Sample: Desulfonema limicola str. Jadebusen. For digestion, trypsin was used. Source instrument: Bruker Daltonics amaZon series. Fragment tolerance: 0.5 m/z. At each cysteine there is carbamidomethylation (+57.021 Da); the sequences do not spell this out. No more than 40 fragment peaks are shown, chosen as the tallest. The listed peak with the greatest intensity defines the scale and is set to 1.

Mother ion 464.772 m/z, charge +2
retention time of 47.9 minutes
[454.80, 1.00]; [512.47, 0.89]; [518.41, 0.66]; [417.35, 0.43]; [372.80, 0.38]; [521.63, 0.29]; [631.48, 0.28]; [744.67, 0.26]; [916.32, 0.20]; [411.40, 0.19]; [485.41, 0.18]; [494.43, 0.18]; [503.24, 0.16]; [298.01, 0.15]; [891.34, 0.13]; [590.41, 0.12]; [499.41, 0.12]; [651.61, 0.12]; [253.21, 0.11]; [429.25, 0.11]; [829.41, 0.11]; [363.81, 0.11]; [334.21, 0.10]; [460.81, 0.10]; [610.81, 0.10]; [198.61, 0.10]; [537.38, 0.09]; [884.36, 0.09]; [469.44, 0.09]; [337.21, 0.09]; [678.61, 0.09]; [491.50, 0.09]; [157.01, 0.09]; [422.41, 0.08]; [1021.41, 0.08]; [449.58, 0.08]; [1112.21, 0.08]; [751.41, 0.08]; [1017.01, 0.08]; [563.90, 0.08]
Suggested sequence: ALIITGQGR [secure, 99%]
Modifications: none | Molecular formula: C40H73N13O12 | Theoretical neutral mass: 927.5502 Da | Cleavages seen: 4 of 8 | Protein match: Enoyl-CoA hydratase/isomerase (dnl_35820, A0A975GHC1) | Observed mass: 927.529 Da
Fragment annotation:
- 372.80: y7++
- 411.40: b4
- 417.35: y4
- 494.43: b5-H2O
- 512.47: b5
- 518.41: y5
- 631.48: y6
- 744.67: y7